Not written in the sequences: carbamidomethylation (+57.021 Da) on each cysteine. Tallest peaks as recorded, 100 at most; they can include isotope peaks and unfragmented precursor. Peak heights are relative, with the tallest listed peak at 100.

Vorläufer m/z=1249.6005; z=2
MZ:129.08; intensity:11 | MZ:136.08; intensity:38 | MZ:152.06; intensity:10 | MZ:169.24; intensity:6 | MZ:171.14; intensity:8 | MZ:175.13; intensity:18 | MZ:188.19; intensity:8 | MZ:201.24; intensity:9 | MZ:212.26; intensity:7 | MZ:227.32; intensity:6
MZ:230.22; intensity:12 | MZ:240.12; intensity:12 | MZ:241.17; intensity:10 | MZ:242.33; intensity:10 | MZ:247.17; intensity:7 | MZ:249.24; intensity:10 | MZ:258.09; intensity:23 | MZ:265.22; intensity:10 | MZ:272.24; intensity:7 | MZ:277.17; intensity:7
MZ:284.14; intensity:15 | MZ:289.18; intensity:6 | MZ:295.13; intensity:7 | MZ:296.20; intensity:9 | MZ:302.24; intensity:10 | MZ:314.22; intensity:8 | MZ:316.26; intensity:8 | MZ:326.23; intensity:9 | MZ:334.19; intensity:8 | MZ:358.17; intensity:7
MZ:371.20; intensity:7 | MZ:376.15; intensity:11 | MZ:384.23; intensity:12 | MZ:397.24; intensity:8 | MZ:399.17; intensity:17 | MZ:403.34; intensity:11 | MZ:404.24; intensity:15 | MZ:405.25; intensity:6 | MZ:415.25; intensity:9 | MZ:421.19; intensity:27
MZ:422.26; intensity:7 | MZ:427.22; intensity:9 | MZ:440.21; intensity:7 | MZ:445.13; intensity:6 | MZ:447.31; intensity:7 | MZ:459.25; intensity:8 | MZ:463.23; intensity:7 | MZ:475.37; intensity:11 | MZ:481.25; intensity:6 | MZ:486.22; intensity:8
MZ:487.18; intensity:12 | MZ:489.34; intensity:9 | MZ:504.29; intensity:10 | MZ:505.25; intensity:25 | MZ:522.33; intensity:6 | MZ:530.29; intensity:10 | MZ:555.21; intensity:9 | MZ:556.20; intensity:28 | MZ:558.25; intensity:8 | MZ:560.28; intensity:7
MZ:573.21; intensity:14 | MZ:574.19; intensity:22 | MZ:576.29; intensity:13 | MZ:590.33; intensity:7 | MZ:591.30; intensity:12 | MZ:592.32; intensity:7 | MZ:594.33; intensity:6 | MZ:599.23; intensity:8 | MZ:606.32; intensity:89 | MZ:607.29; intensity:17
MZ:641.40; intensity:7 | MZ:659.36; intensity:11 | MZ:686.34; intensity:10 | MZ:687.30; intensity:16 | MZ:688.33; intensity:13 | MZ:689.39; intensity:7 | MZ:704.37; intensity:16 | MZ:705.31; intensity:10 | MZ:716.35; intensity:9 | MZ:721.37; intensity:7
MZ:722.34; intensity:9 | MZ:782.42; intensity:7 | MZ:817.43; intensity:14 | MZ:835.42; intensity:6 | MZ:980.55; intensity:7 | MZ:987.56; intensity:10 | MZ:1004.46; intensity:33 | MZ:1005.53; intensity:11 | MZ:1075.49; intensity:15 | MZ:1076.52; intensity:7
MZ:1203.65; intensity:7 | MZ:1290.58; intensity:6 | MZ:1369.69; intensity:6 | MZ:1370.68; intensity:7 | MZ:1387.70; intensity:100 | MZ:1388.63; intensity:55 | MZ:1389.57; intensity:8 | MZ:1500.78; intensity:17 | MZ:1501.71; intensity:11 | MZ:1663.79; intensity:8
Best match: QEYTSLLYIPSQAPWDMWNR (0.99)
Modified residues: none
Formula: C115H164N28O33S
Precursor mass error: +5.1 ppm
Bond coverage: 16 of 19
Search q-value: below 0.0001
Source protein: Chaperone protein HtpG (htpG, P0A6Z5)
Species: Escherichia coli
Residues whose order the peaks leave open: Q1-E2, S5-L6, P14-W15
Fragment matches: 175.13 is y1 +R, 289.18 is y2 +N, 475.37 is y3 +W, 606.32 is y4 +M, 721.37 is y5 +D, 1004.46 is y7 +PW, 1075.49 is y8 +A, 1203.65 is y9 +Q, 1290.58 is y10 +S, 1387.70 is y11 +P, 1500.78 is y12 +I, 1663.79 is y13 +Y, 258.09 is b2 +QE, 421.19 is b3 +Y, 522.33 is b4 +T, 722.34 is b6 +SL, 835.42 is b7 +L, 272.24 is y2-NH3, 1369.69 is y11-H2O, 1370.68 is y11-NH3, 240.12 is b2-H2O, 404.24 is b3-NH3, 504.29 is b4-H2O, 505.25 is b4-NH3, 591.30 is b5-H2O, 704.37 is b6-H2O, 817.43 is b7-H2O, 980.55 is b8-H2O, 230.22 is a2, 136.08 is imm(Y), 422.26 is b3 M+1, 607.29 is y4 M+1, 1005.53 is y7 M+1, 1076.52 is y8 M+1, 1388.63 is y11 M+1, 1501.71 is y12 M+1

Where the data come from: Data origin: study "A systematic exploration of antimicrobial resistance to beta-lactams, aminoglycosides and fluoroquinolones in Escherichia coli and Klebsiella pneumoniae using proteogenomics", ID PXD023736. In terms of species, the sample is from Escherichia coli. Sample details: material: cell pellet; medium: Mueller-Hinton II broth; time: overnight culture. Peptides were generated by digestion with trypsin. Acquired on Orbitrap Fusion Lumos with HCD. Fragments were measured at unit resolution, so match them within 0.5 m/z.